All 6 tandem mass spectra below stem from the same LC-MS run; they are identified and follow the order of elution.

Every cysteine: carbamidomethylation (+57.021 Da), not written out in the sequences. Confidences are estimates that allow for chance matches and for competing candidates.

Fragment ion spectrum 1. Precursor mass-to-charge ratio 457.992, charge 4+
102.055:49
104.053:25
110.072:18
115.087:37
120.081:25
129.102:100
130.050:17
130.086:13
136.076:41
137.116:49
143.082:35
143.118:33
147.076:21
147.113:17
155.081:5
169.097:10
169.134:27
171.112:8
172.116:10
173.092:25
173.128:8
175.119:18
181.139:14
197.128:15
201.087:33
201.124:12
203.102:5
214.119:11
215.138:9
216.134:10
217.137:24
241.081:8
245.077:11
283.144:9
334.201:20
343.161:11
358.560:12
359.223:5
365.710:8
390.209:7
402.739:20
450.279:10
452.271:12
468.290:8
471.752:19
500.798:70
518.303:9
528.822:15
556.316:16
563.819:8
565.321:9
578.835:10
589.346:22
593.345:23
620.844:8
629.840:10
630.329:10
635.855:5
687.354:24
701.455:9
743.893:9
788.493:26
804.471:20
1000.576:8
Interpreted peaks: immonium E 102.055; a2 115.087; b2 143.082; y1 175.119; b3 214.119; y9³⁺ 334.201; b4 343.161; y6²⁺ 359.223; y3 390.209; y7²⁺ 402.739; y8²⁺ 452.271; y9²⁺ 500.798; y4 518.303; y10-H2O²⁺ 556.316; y10²⁺ 565.321; y5 589.346; y11-H2O²⁺ 620.844; y11²⁺ 629.840; y12²⁺ 687.354; y13²⁺ 743.893; y7 804.471
Leading candidate: AAAEIDEEPVSKAKQSR
How sure: 99%
Close rivals: -
Modified residues: none | Observed mass: 1827.939 Da

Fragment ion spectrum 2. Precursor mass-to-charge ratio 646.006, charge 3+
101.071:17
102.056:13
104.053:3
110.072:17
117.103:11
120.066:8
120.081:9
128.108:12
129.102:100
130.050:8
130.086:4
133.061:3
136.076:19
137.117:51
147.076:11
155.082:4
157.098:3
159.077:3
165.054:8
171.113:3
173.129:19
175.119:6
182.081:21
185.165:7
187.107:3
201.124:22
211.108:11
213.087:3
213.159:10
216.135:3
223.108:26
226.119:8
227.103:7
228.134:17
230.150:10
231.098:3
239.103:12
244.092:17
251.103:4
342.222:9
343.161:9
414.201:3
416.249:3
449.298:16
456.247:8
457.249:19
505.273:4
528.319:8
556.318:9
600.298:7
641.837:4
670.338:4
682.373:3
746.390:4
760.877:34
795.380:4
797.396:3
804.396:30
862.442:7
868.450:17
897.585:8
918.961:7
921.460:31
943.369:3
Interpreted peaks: immonium E 102.056; immonium F 120.081; immonium Y 136.076; a2 173.129; y1 182.081; b2 201.124; y2 239.103; b4 416.249; internal PGETSK 600.298; y15²⁺ 760.877; y16²⁺ 804.396; y17²⁺ 868.450; y18²⁺ 918.961; y9 921.460
Leading candidate: VTKSPGETSKPRPFAGGGY
How sure: 90%
Close rivals: -
Modified residues: none | Observed mass: 1934.996 Da

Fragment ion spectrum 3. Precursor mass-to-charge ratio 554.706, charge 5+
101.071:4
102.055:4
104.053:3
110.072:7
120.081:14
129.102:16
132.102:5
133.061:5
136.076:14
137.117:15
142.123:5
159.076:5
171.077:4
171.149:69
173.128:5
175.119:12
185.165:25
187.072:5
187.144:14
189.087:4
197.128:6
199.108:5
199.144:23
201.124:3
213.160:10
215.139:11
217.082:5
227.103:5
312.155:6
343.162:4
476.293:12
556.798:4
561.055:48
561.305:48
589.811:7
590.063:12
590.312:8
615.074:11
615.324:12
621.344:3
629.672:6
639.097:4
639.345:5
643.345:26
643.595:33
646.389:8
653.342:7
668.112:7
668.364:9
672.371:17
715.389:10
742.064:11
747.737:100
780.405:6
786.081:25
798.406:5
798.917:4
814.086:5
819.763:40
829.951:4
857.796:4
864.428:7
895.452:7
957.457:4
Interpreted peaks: immonium Q 101.071; immonium E 102.055; a2 171.149; y1 175.119; b2 199.144; y15³⁺ 629.672; y5 646.389; y16³⁺ 672.371; y17³⁺ 715.389; y18³⁺ 747.737; y19³⁺ 786.081; y20³⁺ 819.763; y13²⁺ 829.951
Leading candidate: VVITDPEKLDQIRQRESDITKER as its M+1 isotope
How sure: 90%
Close rivals: -
Modified residues: none | Observed mass: 2768.494 Da (M+1 peak)

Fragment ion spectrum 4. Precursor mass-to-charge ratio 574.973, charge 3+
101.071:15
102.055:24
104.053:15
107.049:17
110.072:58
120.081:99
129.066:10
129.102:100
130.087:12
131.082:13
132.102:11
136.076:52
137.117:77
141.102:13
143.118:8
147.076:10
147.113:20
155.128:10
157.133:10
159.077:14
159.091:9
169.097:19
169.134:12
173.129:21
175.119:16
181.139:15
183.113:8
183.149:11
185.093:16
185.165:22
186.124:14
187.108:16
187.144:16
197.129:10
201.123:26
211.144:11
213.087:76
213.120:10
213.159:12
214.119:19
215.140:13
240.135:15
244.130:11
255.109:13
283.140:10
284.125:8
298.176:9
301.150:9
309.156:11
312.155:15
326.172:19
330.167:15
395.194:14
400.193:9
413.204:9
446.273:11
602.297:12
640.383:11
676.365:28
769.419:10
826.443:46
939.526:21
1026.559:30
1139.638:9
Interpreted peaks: immonium E 102.055; immonium H 110.072; y1-H2O 129.102; y1-NH3 130.087; y1 147.113; a3 186.124; b3 214.119; y4-NH3²⁺ 215.140; internal GVS 244.130; b4-H2O 283.140; internal APD 284.125; b4 301.150; internal PDI 326.172; internal PDIS 413.204; y6 640.383; y13²⁺ 676.365; y7 769.419; y8 826.443; y9 939.526; y10 1026.559; y11 1139.638
Leading candidate: GGVSAPDISLGEGHLSVK
How sure: 99%
Close rivals: -
Modified residues: none | Observed mass: 1721.897 Da

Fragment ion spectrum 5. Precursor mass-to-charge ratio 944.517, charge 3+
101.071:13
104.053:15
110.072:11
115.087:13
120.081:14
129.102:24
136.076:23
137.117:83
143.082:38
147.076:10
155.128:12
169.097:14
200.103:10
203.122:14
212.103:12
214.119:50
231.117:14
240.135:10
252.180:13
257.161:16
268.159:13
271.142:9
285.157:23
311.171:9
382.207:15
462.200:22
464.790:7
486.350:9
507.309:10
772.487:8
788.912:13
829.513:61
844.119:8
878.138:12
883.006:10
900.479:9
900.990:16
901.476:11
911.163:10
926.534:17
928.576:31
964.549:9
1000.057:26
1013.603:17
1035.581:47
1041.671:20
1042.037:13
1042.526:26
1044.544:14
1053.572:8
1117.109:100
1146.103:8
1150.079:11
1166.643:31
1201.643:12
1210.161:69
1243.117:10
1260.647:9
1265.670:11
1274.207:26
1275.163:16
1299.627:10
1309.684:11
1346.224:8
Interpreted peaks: immonium Q 101.071; a2 115.087; immonium F 120.081; y1-H2O 129.102; immonium Y 136.076; b2 143.082; internal AQ 200.103; b3 214.119; a4 257.161; internal AAQ 271.142; b4 285.157; y10²⁺ 507.309; y18²⁺ 883.006; y19²⁺ 926.534; y20²⁺ 1000.057; y10 1013.603; y21²⁺ 1035.581; b22-H2O²⁺ 1042.526; y22²⁺ 1117.109; y23²⁺ 1166.643; y24-NH3²⁺ 1201.643; y24²⁺ 1210.161; y25-NH3²⁺ 1265.670; y25²⁺ 1274.207
Leading candidate: AAAAQSVYAFSARPLAGGEPVSLGSLRGK
How sure: 90%
Close rivals: -
Modified residues: none | Observed mass: 2830.529 Da

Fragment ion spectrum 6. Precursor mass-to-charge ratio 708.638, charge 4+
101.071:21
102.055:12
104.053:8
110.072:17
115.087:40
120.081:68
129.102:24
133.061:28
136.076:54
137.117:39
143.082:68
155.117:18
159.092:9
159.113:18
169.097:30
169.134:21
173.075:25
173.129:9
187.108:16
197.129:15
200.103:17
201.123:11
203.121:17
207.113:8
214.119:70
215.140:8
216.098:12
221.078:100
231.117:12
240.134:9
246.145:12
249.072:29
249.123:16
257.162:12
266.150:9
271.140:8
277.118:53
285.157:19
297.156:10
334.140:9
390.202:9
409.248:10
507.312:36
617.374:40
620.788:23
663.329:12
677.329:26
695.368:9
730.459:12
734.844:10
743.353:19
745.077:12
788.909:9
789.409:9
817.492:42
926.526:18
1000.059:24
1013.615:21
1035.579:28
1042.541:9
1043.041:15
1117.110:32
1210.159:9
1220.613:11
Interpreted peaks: immonium Q 101.071; immonium E 102.055; a2 115.087; immonium F 120.081; y1-H2O 129.102; immonium Y 136.076; b2 143.082; internal PV-CO 169.134; internal SL-CO 173.129; y2-NH3 187.108; internal PV 197.129; internal AQ 200.103; internal SL 201.123; b3 214.119; internal QS 216.098; a4 257.162; internal AAQ 271.140; b4 285.157; y8²⁺ 409.248; y10²⁺ 507.312; y6 617.374; y7 730.459; y22³⁺ 745.077; y8 817.492; y19²⁺ 926.526; y20²⁺ 1000.059; y10 1013.615; y21²⁺ 1035.579; b22-H2O²⁺ 1042.541; b22-H2O²⁺ isotope 1043.041; y22²⁺ 1117.110; y24²⁺ 1210.159
Leading candidate: AAAAQSVYAFSARPLAGGEPVSLGSLRGK
How sure: 90%
Close rivals: -
Modified residues: none | Observed mass: 2830.523 Da

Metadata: The specimen is from Homo sapiens. SILAC-labelled cell lysates mixed, limited proteolysis with proteinase K followed by trypsin (double digestion) or trypsin only (single digestion); bottom-up LC-MS/MS on a Q Exactive, three technical injections per biological replicate. The sample: material: cell lysate; method: SILAC, Q Exactive; silac pair: MCF-10A vs MCF-7. Fragmentation by HCD.